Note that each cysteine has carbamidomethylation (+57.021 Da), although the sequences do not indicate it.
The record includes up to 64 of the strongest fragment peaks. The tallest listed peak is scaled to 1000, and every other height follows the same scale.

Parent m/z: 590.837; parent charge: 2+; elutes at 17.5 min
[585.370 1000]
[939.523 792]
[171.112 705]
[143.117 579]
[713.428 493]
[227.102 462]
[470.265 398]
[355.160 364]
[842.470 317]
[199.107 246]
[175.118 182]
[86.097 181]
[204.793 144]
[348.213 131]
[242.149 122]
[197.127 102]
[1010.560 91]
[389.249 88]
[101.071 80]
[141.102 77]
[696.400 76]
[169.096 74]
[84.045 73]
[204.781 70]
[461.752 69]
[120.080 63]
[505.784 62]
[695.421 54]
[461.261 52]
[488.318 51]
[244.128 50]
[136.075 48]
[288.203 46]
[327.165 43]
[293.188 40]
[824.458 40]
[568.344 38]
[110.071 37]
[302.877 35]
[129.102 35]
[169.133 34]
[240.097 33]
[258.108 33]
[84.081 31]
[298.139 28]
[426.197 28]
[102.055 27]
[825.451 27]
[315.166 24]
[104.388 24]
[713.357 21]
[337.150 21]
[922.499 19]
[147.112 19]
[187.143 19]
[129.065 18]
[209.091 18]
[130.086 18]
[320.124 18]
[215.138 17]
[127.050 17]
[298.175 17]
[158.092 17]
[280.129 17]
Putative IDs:
1. GLAPEQPVTLR	very strong
Modified residues: none
Molecular formula: C52H89N15O16
Theoretical neutral mass: 1179.6612 Da
Matched intensity: 91%
Bonds covered: 9 of 10
Stretches of unproven order: G1-L2
Assignments: 84.045 imm(E-H2O), 86.097 imm(L/I), 101.071 imm(Q), 102.055 imm(E), 141.102 internal-AP-CO, 143.117 a2, 158.092 y1-NH3, 169.096 internal-AP, 169.133 internal-PV-CO, 171.112 b2, 175.118 y1, 187.143 internal-TL-CO, 197.127 internal-PV, 199.107 internal-PE-CO, 209.091 internal-PE-H2O, 215.138 internal-TL, 227.102 internal-PE, 240.097 internal-EQ-H2O, 242.149 b3, 258.108 internal-EQ, 280.129 internal-APE-H2O, 288.203 y2, 293.188 y5^2, 298.139 internal-APE, 298.175 internal-PVT, 337.150 internal-PEQ-H2O, 348.213 y6-H2O^2, 355.160 internal-PEQ, 389.249 y3, 426.197 internal-APEQ, 461.261 y8-H2O^2, 461.752 y8-NH3^2, 470.265 y8^2, 488.318 y4, 505.784 y9^2, 568.344 y5-NH3, 585.370 y5, 695.421 y6-H2O, 696.400 y6-NH3, 713.428 y6, 824.458 y7-H2O, 825.451 y7-NH3, 842.470 y7, 922.499 y8-NH3, 939.523 y8, 1010.560 y9

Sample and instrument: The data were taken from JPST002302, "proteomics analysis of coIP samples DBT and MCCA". Species: Mus musculus. The sample: treatment: anti-DBT antibody pull-down. Cleavage enzyme: trypsin. Fragment spectra were generated by HCD and measured on Q Exactive.